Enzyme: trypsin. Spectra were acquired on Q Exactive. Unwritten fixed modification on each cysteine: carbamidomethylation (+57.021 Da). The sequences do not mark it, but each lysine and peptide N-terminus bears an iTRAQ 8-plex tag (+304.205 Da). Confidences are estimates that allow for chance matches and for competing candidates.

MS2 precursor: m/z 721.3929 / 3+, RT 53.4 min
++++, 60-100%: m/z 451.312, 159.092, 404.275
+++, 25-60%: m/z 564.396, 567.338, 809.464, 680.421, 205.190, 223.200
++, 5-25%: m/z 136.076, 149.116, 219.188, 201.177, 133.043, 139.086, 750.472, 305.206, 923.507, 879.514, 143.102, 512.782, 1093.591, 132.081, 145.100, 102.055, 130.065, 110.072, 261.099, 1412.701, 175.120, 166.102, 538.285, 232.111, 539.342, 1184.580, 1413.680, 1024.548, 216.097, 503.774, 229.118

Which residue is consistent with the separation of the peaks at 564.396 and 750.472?
The distance between the peaks is 186.076, which fits the residue mass of tryptophan (W), 186.079.

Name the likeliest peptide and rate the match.
#1 VYLENTCVEWLK (confidence 99%)

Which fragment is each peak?
E immonium = 102.055 | C(cam) immonium = 133.043 | Y immonium = 136.076 | W immonium = 159.092 | internal NT = 216.097 | b1 = 404.275 | y1 = 451.312 | a2 = 539.342 | y2 = 564.396 | b2 = 567.338 | b3 = 680.421 | y3 = 750.472 | b4 = 809.464 | y4 = 879.514 | b5 = 923.507 | b6 = 1024.548 | b7 = 1184.580 | b9 = 1412.701

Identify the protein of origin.
MHC class I antigen (A0A141BTK9), residues 170 to 181; it is shared, with other genes numbering 5.